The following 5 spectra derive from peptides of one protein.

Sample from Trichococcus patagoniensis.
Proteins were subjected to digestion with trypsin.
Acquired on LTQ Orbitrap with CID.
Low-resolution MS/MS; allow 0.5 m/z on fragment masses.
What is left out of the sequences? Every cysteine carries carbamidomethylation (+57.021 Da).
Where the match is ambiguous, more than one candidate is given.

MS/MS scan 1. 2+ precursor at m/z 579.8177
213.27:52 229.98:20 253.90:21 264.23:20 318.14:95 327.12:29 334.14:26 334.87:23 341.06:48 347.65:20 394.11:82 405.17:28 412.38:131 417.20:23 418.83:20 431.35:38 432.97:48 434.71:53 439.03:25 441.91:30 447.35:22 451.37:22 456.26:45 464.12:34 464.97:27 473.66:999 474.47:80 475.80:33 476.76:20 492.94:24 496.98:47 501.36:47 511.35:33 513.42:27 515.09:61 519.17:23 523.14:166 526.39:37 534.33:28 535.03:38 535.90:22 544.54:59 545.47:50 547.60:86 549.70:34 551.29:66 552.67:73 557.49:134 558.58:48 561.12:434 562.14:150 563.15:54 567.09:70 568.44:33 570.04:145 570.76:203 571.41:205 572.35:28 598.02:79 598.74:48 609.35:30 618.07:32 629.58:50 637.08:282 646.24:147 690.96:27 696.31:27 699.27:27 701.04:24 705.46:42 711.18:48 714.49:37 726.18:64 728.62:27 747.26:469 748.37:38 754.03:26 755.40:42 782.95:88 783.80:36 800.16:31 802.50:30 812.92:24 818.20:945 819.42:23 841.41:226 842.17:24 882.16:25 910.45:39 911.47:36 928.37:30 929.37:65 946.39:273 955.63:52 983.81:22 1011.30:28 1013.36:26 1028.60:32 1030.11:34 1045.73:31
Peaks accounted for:
  318.14 y3
  561.12 y5
  747.26 y6
  818.20 y7
  946.39 y8
  473.66 y8 2+
  523.14 y9 2+
  341.06 b3
  412.38 b4
  841.41 b7
  928.37 y8-H2O
  394.11 b4-H2O
  570.76 precursor-H2O 2+
  562.14 y5 isotope
  748.37 y6 isotope
Putative peptide: IVKAWQDNGK
Assignment confidence: 99%

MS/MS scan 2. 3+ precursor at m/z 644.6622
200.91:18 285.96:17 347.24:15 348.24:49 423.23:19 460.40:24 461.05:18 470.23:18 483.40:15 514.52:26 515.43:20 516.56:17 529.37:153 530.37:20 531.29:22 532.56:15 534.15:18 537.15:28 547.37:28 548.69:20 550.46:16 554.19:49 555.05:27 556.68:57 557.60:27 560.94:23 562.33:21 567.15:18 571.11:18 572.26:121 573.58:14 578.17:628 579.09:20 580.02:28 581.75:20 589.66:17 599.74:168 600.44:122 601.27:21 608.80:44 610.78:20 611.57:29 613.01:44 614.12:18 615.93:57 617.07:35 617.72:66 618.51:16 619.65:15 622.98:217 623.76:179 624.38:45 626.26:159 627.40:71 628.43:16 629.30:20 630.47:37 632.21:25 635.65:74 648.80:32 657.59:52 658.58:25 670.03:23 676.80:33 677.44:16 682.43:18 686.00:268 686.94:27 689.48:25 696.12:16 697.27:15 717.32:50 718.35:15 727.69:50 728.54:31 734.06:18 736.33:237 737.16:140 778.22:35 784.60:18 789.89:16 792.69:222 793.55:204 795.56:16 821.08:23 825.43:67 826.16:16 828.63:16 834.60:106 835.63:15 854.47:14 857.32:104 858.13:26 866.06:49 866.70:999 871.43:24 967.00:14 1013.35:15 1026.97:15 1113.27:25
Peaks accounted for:
  460.40 y4
  689.48 y7
  599.74 y11 2+
  686.00 y13 2+
  736.33 y14 2+
  866.70 y16 2+
  578.17 y16 3+
  348.24 b3
  562.33 b5
  871.43 b8
  857.32 y16-H2O 2+
  529.37 b15 3+ or y15 3+
  572.26 b10 2+ or y16-H2O 3+
Putative peptide: TVM(+15.99)ITGDHRDTASAIATR
Assignment confidence: 99%

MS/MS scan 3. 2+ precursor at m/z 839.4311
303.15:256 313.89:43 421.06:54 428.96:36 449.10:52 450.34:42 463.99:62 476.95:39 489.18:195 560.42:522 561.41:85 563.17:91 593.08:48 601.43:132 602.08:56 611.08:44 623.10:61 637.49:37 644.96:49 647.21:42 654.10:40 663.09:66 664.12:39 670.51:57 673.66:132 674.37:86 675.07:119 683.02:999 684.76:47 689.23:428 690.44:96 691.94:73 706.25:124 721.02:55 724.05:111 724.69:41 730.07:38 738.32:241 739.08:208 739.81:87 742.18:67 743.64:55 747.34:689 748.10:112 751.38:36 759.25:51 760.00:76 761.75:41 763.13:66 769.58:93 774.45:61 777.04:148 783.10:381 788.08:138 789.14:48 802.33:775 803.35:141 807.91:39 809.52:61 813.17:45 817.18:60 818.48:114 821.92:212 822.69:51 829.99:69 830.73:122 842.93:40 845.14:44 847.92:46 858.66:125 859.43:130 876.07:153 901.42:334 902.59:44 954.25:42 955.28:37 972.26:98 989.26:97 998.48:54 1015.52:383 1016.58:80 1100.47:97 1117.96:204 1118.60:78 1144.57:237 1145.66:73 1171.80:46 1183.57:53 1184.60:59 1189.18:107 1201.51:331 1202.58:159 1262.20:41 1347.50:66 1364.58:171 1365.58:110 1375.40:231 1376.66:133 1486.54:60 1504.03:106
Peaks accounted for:
  303.15 y2
  489.18 y4
  560.42 y5
  689.23 y6
  802.33 y7
  901.42 y8
  1015.52 y9
  1144.57 y10
  1201.51 y11
  601.43 y11 2+
  1364.58 y12
  683.02 y12 2+
  747.34 y13 2+
  783.10 y14 2+
  663.09 b6
  989.26 b9
  1375.40 b13
  998.48 y9-NH3
  1183.57 y11-H2O
  738.32 y13-H2O 2+
  759.25 b7-H2O
  1100.47 b10-H2O
  1486.54 b14-NH3
  449.10 a4
  561.41 y5 isotope
  803.35 y7 isotope
  902.59 y8 isotope
  1016.58 y9 isotope
  1145.66 y10 isotope
  1202.58 y11 isotope
  1365.58 y12 isotope
Putative peptide: LAEYGENVLEAGEKR
Assignment confidence: 99%

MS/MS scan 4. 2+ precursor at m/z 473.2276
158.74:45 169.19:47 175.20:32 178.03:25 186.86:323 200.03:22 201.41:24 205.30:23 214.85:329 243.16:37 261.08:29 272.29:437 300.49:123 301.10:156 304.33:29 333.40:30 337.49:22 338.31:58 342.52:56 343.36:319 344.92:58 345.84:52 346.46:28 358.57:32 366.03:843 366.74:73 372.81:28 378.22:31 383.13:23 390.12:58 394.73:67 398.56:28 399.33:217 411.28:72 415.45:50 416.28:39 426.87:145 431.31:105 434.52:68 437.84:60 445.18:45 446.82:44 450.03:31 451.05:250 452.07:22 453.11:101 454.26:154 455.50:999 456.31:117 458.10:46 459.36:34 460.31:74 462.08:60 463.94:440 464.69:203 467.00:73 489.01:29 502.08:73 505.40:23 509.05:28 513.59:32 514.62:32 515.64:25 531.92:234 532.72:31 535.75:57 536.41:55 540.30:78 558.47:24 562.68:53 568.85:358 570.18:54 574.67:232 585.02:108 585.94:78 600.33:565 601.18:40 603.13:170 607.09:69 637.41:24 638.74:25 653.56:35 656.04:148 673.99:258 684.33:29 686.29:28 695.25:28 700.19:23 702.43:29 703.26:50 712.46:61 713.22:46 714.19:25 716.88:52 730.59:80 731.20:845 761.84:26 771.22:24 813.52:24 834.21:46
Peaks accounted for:
  272.29 y2
  343.36 y3
  600.33 y5
  301.10 y5 2+
  731.20 y6
  366.03 y6 2+
  214.85 b2
  603.13 b5
  673.99 b6
  771.22 b7
  454.26 y4-NH3
  585.02 b5-H2O
  656.04 b6-H2O
  186.86 a2
  463.94 precursor-H2O 2+
  601.18 y5 isotope
Putative peptide: DVMEQAPR
Assignment confidence: 95%

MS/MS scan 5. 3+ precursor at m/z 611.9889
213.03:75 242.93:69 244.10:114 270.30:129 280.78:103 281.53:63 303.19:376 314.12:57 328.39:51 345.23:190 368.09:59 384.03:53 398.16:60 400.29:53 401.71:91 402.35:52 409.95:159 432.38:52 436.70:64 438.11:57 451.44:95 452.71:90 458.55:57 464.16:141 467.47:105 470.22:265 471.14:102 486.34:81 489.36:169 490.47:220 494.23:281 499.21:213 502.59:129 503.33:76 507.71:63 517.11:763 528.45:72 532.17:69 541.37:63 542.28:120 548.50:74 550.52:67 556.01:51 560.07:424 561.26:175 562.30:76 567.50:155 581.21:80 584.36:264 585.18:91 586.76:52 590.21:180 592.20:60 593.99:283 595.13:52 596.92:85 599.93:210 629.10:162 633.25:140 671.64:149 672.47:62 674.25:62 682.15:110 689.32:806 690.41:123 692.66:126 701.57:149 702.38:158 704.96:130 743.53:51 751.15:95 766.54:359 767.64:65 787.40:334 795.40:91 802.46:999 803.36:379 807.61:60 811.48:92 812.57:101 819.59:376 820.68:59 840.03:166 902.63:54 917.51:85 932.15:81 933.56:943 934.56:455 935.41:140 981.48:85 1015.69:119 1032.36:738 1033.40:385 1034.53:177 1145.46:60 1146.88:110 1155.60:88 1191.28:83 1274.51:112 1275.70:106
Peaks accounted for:
  303.19 y2
  432.38 y3
  489.36 y4
  280.78 y5 2+
  689.32 y6
  802.46 y7
  451.44 y8 2+
  1015.69 y9
  270.30 b2
  470.22 b4
  633.25 b5
  819.59 b7
  933.56 b8
  467.47 b8 2+
  1032.36 b9
  517.11 b9 2+
  1145.46 b10
  1274.51 b11
  766.54 b14 2+
  542.28 y5-H2O
  560.07 y5 or y15 3+
  471.14 b4 isotope
  803.36 y7 isotope
  820.68 b7 isotope
  934.56 b8 isotope
  1033.40 b9 isotope
  1275.70 b11 isotope
Putative peptide: RLAEYGENVLEAGEKR
Assignment confidence: 99%

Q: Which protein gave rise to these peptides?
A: P-type Ca(2+) transporter (C8U37_10563, A0A2T5IMW7).

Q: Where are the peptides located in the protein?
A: RLAEYGENVLEAGEKR (37-52), LAEYGENVLEAGEKR (38-52), TVMITGDHRDTASAIATR (540-557), IVKAWQDNGK (605-614), DVMEQAPR (733-740).

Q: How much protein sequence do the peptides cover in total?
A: A total of 52 of 890 residues (6%).